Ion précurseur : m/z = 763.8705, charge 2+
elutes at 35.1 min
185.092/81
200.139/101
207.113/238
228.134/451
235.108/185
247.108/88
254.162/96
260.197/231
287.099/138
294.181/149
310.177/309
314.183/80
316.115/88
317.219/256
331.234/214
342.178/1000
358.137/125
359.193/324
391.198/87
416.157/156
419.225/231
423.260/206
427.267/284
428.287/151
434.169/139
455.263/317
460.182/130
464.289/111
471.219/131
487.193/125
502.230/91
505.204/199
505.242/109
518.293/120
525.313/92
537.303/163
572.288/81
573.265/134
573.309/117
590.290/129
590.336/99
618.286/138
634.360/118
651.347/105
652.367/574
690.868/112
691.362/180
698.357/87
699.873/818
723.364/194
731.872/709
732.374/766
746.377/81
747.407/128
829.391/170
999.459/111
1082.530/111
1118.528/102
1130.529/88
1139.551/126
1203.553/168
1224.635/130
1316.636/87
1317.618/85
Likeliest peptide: RPEM[+15.9949]IADM[+15.9949]SFGLK
Assignment confidence: 90%
Modified residues: oxidation on M4 and oxidation on M8
Explained intensity: 23%
Cleavages seen: 5 of 12
Measured neutral mass: 1525.726 Da
Peak labels:
- prec-CH4SO++ isotope, 732.374
- prec-CH4SO++, 731.872
- y3+, 317.219
- y2+, 260.197
- b7+, 829.391
- b11-CH4SO+, 1203.553
- y6-CH4SO+, 634.360
- b9-CH4SO+, 999.459
- y4+, 464.289
- b2+, 254.162
- y6+, 698.357
- b12-CH4SO+, 1316.636

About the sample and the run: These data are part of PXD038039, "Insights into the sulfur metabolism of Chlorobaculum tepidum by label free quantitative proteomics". The sample originates from Chlorobaculum tepidum TLS. The digesting enzyme was trypsin. The fragments were produced by HCD.